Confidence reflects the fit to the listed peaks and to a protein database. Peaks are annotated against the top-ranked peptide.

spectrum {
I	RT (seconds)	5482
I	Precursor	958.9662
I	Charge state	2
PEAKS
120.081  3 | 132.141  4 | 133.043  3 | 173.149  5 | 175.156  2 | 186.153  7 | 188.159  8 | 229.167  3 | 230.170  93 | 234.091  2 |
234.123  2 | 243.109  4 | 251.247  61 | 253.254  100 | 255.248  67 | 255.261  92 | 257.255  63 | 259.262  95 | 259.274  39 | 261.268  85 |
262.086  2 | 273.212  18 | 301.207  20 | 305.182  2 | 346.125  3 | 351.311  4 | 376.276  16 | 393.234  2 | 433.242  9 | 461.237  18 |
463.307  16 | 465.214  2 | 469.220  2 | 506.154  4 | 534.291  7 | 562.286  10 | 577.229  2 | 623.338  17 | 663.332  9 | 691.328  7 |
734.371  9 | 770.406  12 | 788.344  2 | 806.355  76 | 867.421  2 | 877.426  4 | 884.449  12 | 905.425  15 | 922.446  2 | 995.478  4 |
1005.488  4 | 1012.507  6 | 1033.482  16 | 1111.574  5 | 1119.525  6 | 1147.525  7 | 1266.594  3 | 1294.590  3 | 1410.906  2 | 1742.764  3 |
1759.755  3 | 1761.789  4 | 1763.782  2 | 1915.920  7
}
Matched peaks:
| m/z | ion |
|---|---|
| 376.276 | y(1) +K[TMT6plex] |
| 463.307 | y(2) +S |
| 623.338 | y(3) +C[Carbamidomethyl] |
| 770.406 | y(4) +F |
| 884.449 | y(5) +N |
| 1012.507 | y(6) +Q |
| 1111.574 | y(7) +V |
| 301.207 | b(1) +[TMT6plex]-A |
| 461.237 | b(2) +C[Carbamidomethyl] |
| 562.286 | b(3) +T |
| 691.328 | b(4) +E |
| 806.355 | b(5) +D |
| 905.425 | b(6) +V |
| 1033.482 | b(7) +Q |
| 1147.525 | b(8) +N |
| 1294.590 | b(9) +F |
| 867.421 | y(5)-NH3 |
| 995.478 | y(6)-NH3 |
| 788.344 | b(5)-H2O |
| 273.212 | a(1) |
| 433.242 | a(2) |
| 534.291 | a(3) |
| 663.332 | a(4) |
| 877.426 | a(6) |
| 1005.488 | a(7) |
| 1119.525 | a(8) |
| 1266.594 | a(9) |
| 346.125 | internal TED |
| 506.154 | internal C[Carbamidomethyl]TED |
| 120.081 | immonium F |
| 133.043 | immonium C(cam) |
| 230.170 | intact tag |
Leading candidate: [TMT6plex]-AC[Carbamidomethyl]TEDVQNFC[Carbamidomethyl]SK[TMT6plex]
P(correct): 0.99
Could also be: -
PTMs: a TMT 6/10/11-plex tag on the N-terminus, carbamidomethylation on C2, carbamidomethylation on C10 and a TMT 6/10/11-plex tag on K12 | Elemental formula: C74[13C]8H131N19[15N]2O27S2 | Precursor error: +0.2 ppm | Share of listed intensity explained: 39% | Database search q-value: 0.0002 | Source protein: Golgi apparatus protein 1 (MGAL_10B091160, A0A8B6HJY5) | Protein positions: 831-842 | Precursor neutral mass: 1915.918 Da | Residues whose order the peaks leave open: none

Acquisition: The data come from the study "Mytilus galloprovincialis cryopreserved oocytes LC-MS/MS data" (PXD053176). In terms of species, the sample is from Mytilus galloprovincialis. Experimental condition: material: oocytes; multiplexed conditions: seawater control, DMSO 1.5 M, ethylene glycol 1.5 M, each cryoprotectant with flash freezing or monitored slow freezing; fraction: 3. Digest: trypsin. What were the spectra measured on? LTQ Orbitrap Elite.